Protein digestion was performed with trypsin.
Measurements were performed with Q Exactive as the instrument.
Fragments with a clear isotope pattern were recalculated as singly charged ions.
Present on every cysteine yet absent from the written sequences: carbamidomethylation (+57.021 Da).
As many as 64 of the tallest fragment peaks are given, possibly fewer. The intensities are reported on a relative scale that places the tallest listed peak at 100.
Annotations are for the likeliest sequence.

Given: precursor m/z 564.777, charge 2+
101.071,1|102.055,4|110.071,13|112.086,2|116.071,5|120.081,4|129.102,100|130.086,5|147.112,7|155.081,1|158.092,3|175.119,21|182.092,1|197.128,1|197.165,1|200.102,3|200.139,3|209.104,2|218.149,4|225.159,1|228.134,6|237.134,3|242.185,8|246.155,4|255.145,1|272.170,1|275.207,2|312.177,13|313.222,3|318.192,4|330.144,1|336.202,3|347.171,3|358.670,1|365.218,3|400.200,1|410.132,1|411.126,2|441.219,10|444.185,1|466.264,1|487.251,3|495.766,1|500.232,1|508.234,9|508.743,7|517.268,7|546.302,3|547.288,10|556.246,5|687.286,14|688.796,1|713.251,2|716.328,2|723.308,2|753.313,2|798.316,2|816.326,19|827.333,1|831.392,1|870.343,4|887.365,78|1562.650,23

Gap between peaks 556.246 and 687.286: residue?
They sit 131.040 apart, and that matches methionine (M) (residue mass 131.040).

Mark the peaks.
y1 = 175.119; y2 = 312.177; y3 = 441.219; y4 = 556.246; y5 = 687.286; y6 = 816.326; y7 = 887.365; y7++ = 444.185; y8++ = 508.234; b2 = 242.185; b3 = 313.222; y1-NH3 = 158.092; y6-H2O = 798.316; y7-NH3 = 870.343; b2-NH3 = 225.159; KA internal = 200.139; imm E = 102.055; imm H = 110.071; imm R-NH3 = 112.086

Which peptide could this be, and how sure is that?
LKAEMDEHR 99%

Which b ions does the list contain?
b2 and b3.

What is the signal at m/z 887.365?
m/z 887.365 is assigned as y7, that is, the last 7 residues (AEMDEHR), charge 1+.

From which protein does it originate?
Serine/threonine-protein kinase TAO1 (TAOK1, Q7L7X3), residues 485 to 493; the same sequence is also encoded elsewhere (other genes: 1).